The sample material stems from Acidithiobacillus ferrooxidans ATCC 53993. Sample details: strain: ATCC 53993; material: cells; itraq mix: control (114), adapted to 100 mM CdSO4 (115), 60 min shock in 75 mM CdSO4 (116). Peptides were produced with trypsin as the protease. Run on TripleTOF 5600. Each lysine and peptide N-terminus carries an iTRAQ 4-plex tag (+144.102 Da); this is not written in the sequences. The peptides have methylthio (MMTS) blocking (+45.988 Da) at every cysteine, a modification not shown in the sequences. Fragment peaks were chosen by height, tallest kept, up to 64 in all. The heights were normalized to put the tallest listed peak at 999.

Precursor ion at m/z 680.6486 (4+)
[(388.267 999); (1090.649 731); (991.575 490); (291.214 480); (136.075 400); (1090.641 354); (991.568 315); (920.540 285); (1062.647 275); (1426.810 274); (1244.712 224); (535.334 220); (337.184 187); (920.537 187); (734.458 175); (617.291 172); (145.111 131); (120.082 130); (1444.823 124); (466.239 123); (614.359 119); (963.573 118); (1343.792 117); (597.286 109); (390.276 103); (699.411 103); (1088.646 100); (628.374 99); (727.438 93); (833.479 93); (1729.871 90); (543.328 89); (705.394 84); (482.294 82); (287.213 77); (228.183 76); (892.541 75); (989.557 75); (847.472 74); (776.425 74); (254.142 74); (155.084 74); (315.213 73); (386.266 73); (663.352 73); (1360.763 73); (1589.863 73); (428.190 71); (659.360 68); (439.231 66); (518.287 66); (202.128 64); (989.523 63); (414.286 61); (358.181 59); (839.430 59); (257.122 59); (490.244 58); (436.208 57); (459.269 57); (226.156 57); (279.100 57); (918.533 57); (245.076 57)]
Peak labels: 291.214 (y1 +K), 390.276 (y2 +V), 705.394 (y5 +GEE), 202.128 (b1 +G), 315.213 (b2 +I), 414.286 (b3 +V), 543.328 (b4 +E), 614.359 (b5 +A), 727.438 (b6 +L), 989.557 (b8 +FD), 120.082 (F immonium)
Peptide call: GIVEALFDGIRENLAKGEEVK (0.90)
Modifications: only the fixed ones
Error: +13.6 ppm
Source protein: Integration host factor subunit alpha (ihfA, A0A2W1K1R2)
Residues: 25-45
Stretches of unproven order: F7-D8, G9-K16, G17-E19